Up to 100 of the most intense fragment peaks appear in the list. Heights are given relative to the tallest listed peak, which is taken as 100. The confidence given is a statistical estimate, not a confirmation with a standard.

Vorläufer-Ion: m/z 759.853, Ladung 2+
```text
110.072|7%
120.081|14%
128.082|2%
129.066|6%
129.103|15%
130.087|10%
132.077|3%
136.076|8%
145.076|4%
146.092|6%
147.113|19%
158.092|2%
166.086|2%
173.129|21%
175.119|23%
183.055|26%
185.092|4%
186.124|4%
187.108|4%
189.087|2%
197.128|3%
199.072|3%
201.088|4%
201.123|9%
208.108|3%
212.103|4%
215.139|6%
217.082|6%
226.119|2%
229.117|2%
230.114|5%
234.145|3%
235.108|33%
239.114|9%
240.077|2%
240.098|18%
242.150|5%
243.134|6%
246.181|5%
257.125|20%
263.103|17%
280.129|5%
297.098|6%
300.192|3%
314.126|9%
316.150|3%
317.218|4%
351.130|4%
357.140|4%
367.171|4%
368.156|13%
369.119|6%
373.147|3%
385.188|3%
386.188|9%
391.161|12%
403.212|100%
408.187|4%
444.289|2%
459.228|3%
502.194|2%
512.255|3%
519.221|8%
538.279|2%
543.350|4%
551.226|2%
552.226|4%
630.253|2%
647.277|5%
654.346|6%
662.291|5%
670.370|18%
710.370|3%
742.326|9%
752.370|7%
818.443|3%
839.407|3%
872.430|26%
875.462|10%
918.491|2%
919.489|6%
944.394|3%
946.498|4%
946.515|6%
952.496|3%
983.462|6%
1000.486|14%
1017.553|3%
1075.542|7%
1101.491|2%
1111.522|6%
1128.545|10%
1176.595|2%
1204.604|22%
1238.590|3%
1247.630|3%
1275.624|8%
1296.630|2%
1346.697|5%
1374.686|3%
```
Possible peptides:
  DFQQQLPSGDPMR (0.99)
PTMs: none; Chemical formula: C64H99N19O22S; Intensity explained: 40%; Backbone bonds with an ion: 7 of 12; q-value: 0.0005; Measured neutral mass: 1517.691 Da; Residues whose order the peaks leave open: D1-F2, L6-P7, S8-D10, P11-M12
Identified fragments:
m/z 403.212: y3
m/z 235.108: a2
m/z 872.430: y8
m/z 175.119: y1
m/z 263.103: b2
m/z 120.081: Imm-F
m/z 1000.486: y9
m/z 391.161: b3
m/z 1128.545: y10
m/z 386.188: y3-NH3
m/z 742.326: y7-NH3
m/z 519.221: b4
m/z 1111.522: y10-NH3
m/z 983.462: b9-H2O
m/z 647.277: b5
m/z 662.291: y6
m/z 357.140: internal PSGD
m/z 839.407: b7-H2O
m/z 373.147: b3-H2O
m/z 1238.590: y11-H2O
m/z 630.253: b5-NH3
m/z 158.092: y1-NH3
m/z 502.194: b4-NH3

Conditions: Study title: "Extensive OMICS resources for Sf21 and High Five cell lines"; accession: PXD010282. Species listed for the study: Spodoptera frugiperda and Trichoplusia ni. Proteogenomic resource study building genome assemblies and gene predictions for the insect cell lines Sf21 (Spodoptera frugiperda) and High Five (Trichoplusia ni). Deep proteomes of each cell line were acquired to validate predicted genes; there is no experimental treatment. The sample: strain: Sf21; material: cells; extract: tryptic peptides, high pH reversed-phase prefractionated; method: MaxQuant Andromeda peak list, HCD FTMS. The proteins had been digested by trypsin. Fragments with a clear isotope pattern were recalculated as singly charged ions.